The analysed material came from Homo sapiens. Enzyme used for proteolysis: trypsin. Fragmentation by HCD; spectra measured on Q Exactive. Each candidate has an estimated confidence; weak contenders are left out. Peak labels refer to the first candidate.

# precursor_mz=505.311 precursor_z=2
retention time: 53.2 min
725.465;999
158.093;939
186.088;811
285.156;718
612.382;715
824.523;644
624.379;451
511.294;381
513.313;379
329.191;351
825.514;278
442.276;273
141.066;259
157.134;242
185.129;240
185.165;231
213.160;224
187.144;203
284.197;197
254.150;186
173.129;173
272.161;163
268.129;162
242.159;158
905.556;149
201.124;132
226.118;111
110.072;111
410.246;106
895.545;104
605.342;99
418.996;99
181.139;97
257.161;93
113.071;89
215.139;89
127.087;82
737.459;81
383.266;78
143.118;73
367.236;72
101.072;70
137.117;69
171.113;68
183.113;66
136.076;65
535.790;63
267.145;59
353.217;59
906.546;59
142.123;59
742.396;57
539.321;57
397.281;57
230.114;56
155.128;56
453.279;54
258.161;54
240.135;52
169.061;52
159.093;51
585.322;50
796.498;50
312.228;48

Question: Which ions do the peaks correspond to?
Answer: 137.117: y1-H2O, 143.118: internal AV-CO, 155.128: y1, 157.134: internal AL-CO, 158.093: a2, 169.061: b2-NH3, 171.113: internal AV, 173.129: internal LS-CO, 183.113: internal LS-H2O, 185.129: internal AL, 185.165: internal VI-CO, 186.088: b2, 201.124: internal LS, 213.160: internal VI, 242.159: y2, 254.150: internal ALS-H2O, 257.161: y5 2+, 267.145: b3-H2O, 268.129: b3-NH3, 272.161: internal ALS, 284.197: internal AVI, 285.156: b3, 312.228: internal VIV, 329.191: y3, 383.266: internal AVIV, 397.281: internal IVAL, 442.276: y4, 513.313: y5, 612.382: y6, 725.465: y7

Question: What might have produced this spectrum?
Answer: NAVIVALSSK[Label:13C(6)15N(2)]
Estimated confidence: near certain

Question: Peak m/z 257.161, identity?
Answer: m/z 257.161, ion y5 2+, the last 5 residues (ALSSK), charge 2+.